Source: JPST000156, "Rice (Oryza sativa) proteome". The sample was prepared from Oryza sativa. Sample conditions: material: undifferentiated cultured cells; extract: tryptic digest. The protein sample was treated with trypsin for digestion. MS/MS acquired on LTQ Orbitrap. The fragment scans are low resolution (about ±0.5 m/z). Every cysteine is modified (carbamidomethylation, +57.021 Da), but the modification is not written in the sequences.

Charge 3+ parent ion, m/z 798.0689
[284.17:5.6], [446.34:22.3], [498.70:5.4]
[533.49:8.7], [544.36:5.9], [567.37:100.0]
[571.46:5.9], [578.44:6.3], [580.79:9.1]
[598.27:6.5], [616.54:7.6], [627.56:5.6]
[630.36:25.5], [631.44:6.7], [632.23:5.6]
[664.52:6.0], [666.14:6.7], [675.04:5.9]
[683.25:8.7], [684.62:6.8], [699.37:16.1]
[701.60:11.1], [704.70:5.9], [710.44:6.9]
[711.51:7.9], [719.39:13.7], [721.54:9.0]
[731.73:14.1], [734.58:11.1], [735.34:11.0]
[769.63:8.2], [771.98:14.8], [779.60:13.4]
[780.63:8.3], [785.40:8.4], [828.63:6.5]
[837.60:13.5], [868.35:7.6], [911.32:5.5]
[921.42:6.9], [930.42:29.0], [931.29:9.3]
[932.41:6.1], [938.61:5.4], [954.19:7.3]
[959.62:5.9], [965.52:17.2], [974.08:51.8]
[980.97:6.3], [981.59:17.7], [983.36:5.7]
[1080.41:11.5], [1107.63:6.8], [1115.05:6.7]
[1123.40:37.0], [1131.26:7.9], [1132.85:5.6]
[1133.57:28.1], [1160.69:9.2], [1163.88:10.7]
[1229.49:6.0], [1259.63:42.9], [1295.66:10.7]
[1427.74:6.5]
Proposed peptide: FALLDTIKEEVPADMWSPAMK, probability 0.90
Monoisotopic mass: 2391.1854 Da
Precursor mass error: -0.2 ppm
Bonds covered: 8 of 20
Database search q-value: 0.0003
From protein: Anaerobic nitrite reductase NSHB1 (NSHB1, O04986)
Species: Oryza sativa
Order not fixed by the main ion series: A2-E10, P12-A13, P18-K21
Matched peaks: y4 = 446.34, y5 = 533.49, y10^2+ = 567.37, b10^2+ = 580.79, b11^2+ = 630.36, y6 = 719.39, b14^2+ = 771.98, b15-H2O^2+ = 828.63, b15^2+ = 837.60, b16^2+ = 930.42, y8 = 965.52, b17^2+ = 974.08, y20^2+ = 1123.40, y10 = 1133.57, b10 = 1160.69, b11 = 1259.63, b13 = 1427.74